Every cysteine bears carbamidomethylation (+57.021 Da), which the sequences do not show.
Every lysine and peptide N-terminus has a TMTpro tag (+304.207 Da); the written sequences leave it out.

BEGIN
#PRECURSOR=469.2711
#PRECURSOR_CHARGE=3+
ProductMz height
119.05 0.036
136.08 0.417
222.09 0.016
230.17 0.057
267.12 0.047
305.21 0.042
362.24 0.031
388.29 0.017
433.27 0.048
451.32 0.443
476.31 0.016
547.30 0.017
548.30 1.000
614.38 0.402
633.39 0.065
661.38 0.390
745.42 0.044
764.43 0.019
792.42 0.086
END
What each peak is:
136.08: immonium Y
305.21: whole tag
362.24: b1+
433.27: b2+
451.32: y1+
548.30: b3+
614.38: y2+
633.39: a4+
661.38: b4+
745.42: y3+
764.43: a5+
792.42: b5+
Likeliest peptide: GADIMYK (very strong)
Modified residues: only the fixed ones; Precursor error: -1.2 ppm; Explained intensity: 94%; Bond coverage: 6 of 6; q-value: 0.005; Protein match: ADP/ATP translocase (SLC25A4, A0A9F2KVX0); Residues: 246-252; Organism: Python bivittatus; Neutral mass: 1404.791 Da

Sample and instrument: In terms of species, the sample is from Python bivittatus. The protease here was trypsin. The mass spectrometer was Q Exactive HF-X. Fragments with a clear isotope pattern were recalculated as singly charged ions.